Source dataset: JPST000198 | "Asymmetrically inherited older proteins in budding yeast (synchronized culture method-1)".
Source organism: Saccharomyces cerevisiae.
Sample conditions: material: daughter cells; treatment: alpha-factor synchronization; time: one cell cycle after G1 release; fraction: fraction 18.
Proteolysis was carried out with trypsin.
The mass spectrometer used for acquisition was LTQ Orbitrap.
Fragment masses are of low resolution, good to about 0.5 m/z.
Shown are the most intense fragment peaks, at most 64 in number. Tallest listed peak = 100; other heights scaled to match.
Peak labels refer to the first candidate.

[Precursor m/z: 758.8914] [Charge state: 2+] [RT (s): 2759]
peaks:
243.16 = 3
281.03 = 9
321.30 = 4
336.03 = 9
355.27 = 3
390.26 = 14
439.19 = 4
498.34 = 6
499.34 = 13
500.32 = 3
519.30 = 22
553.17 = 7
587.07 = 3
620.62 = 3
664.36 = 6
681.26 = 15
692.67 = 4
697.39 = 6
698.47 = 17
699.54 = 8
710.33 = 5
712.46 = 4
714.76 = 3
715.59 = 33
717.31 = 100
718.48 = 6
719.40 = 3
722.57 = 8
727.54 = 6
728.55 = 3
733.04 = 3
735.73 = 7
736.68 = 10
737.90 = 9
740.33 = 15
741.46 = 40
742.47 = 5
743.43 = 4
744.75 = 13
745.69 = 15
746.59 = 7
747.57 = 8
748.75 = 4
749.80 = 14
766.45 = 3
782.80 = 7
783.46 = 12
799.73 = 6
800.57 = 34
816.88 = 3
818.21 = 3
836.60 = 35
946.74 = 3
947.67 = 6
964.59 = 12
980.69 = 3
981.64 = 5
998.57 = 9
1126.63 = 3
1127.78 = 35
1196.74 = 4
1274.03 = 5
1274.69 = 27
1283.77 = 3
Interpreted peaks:
mz,ion
836.60,y8
964.59,y9 +Q
1127.78,y10 +Y
1274.69,y11 +F
243.16,b2 +NQ
390.26,b3 +F
553.17,b4 +Y
681.26,b5 +Q
947.67,y9-NH3
664.36,b5-NH3
766.45,a6
749.80,prec-H2O^2
Best hit: NQFYQLPTPTSSK(+6.02)
Estimated confidence: uncertain, 50%